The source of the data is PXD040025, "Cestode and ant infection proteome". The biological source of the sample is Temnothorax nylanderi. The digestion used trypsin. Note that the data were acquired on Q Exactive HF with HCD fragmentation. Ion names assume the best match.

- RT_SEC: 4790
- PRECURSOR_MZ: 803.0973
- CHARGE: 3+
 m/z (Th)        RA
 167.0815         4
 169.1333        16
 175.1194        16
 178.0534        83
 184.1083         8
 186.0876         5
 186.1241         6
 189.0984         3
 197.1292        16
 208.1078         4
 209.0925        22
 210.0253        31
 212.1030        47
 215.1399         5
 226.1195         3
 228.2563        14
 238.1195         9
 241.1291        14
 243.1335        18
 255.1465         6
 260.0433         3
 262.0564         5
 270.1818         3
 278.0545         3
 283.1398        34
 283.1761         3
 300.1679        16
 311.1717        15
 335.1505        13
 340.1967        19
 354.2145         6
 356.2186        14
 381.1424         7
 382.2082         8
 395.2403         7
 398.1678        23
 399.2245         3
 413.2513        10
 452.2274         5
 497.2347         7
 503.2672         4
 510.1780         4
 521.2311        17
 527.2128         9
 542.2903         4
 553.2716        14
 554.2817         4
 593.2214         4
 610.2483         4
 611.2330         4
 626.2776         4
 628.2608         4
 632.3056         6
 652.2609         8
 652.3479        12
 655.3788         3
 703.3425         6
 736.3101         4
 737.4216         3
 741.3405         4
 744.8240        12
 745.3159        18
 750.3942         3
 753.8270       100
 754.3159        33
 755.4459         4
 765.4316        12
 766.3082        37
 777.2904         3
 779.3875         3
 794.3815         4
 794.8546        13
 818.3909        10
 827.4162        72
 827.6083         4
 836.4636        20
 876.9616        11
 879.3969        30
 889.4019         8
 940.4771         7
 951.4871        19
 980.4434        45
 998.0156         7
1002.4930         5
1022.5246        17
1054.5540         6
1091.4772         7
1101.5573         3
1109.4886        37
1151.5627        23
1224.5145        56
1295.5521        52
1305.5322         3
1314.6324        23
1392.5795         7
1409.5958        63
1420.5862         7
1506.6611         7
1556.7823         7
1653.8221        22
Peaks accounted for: 175.12 -> y1 +R; 452.23 -> y3 +YN; 553.27 -> y4 +T; 652.35 -> y5 +V; 765.43 -> y6 +L; 836.46 -> y7 +A; 951.49 -> y8 +D; 1022.52 -> y9 +A; 1151.56 -> y10 +E; 1314.63 -> y11 +Y; 1556.78 -> y14 +GGK; 1653.82 -> y15 +P; 827.42 -> y15^2+; 876.96 -> y16^2+ +V; 998.02 -> y18^2+ +EL; 1054.55 -> y19^2+ +L; 300.17 -> b2 +[Carbamidomethyl]-NK; 413.25 -> b3 +L; 542.29 -> b4 +E; 655.38 -> b5 +L; 283.14 -> b2-17; 395.24 -> b3-18; 737.42 -> b6-17; 212.10 -> internal PGG; 311.17 -> internal VPGG; 340.20 -> internal PGGK; 356.22 -> internal LEL; 399.22 -> internal DALV; 632.31 -> internal PGGKYE
Leading candidate: [Carbamidomethyl]-NKLELVPGGKYEADALVTYNR, 55% / NK[Carbamidomethyl]LELVPGGKYEADALVTYNR, 15%
Measured neutral mass: 2406.270 Da